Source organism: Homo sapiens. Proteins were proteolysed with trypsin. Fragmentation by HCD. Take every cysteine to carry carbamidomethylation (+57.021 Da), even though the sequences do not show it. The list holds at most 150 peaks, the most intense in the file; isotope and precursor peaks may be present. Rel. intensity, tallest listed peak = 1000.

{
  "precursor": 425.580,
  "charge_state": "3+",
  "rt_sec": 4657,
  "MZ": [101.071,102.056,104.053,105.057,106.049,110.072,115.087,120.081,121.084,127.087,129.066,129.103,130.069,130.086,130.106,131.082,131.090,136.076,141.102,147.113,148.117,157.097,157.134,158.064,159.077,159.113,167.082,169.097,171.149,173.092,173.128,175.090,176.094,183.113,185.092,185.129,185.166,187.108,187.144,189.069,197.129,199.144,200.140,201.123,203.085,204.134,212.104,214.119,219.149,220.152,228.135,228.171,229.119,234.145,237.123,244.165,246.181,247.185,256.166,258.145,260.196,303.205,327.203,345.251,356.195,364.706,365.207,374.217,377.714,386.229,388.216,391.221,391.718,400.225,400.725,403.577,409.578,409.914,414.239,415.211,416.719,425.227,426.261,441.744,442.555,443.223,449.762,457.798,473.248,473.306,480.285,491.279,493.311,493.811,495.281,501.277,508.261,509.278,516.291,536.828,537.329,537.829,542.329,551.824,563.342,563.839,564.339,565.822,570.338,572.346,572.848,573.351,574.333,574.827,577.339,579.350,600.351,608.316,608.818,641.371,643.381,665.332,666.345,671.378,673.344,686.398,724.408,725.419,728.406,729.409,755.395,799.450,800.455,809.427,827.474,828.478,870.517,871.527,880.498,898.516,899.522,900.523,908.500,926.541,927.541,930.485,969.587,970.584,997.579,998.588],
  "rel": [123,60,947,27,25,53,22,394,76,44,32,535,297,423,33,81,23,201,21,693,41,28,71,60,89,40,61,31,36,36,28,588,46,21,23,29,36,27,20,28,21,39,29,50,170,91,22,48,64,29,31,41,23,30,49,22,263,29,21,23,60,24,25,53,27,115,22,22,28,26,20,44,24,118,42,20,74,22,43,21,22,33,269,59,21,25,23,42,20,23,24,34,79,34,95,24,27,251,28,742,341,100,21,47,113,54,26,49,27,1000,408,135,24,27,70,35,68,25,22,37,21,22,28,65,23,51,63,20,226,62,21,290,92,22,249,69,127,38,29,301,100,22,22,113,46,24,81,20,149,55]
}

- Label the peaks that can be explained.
  101.071 is immonium Q; 104.053 is immonium M; 105.057 is immonium M isotope; 129.103 is y1-18; 130.086 is y1-17; 130.106 is y1-18 isotope; 131.082 is internal AS-28; 131.090 is y1-17 isotope; 147.113 is y1; 148.117 is y1 isotope; 159.077 is internal AS; 171.149 is internal VV-28; 173.128 is y3^2+; 175.090 is a2; 176.094 is a2 isotope; 199.144 is internal VV; 200.140 is internal VQ-28; 203.085 is b2; 228.135 is internal VQ; 228.171 is y2-18; 246.181 is y2; 247.185 is y2 isotope; 327.203 is internal VVQ; 345.251 is y3; 457.798 is y8^2+; 473.306 is y4; 493.311 is y9^2+; 493.811 is y9^2+ isotope; 536.828 is y10^2+; 537.329 is y10^2+ isotope; 537.829 is y10^2+ 2nd isotope; 563.342 is y11-18^2+; 563.839 is y11-18^2+ isotope; 564.339 is y11-18^2+ 2nd isotope; 572.346 is y11^2+; 572.848 is y11^2+ isotope; 573.351 is y11^2+ 2nd isotope; 930.485 is b9

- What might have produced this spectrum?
  MASASRVVQVVK (prob. 0.99)

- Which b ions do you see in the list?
  b2 and b9.

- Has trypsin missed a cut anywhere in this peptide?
  Yes; the enzyme missed 1, after R6.

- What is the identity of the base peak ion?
  m/z 572.346 is labelled y11^2+, which refers to the last 11 residues (ASASRVVQVVK), charge 2+.

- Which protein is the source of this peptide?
  Alpha-ketoglutarate dehydrogenase component 4 (KGD4, P82909), residues 6 to 17.